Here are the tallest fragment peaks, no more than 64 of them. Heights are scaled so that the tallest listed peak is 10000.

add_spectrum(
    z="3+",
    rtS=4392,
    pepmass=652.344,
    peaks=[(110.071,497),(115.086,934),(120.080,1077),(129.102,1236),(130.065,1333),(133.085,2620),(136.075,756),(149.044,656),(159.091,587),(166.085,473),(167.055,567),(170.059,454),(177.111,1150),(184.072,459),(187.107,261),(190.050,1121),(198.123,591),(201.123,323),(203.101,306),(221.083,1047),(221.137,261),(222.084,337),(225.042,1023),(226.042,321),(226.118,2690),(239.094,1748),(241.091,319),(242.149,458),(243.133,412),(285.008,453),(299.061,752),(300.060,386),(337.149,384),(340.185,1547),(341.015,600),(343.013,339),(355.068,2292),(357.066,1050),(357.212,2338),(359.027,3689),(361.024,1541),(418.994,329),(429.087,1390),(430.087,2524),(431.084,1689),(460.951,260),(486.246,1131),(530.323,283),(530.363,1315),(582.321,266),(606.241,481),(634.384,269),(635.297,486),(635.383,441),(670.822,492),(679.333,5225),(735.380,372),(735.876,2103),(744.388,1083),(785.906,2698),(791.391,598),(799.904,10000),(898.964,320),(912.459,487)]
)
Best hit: APEFRRWEVADLQPQL, probability 90%
Mods: none
Chemical formula: C89H135N25O25
Calculated monoisotopic mass: 1954.0061 Da
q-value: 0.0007
Protein: Cytochrome b-c1 complex subunit 2, mitochondrial (UQCRC2, P22695)
Peak labels:
120.080	imm(F)
159.091	imm(W)
242.149	y2-H2O
243.133	y2-NH3
340.185	y3-NH3
357.212	y3
670.822	b11-NH3^2
679.333	b11^2
735.876	b12^2
791.391	b13-NH3^2
799.904	b13^2
912.459	b15^2

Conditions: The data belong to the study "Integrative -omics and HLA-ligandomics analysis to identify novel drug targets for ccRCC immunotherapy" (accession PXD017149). Derived from Homo sapiens. Sample conditions: material: tumor tissue; clinical group: clear cell renal cell carcinoma; extract: HLA class II peptides (Tü39 and L243 immunoprecipitation). No protease was used to prepare these peptides. The spectra come from LTQ Orbitrap, and fragmentation was by HCD.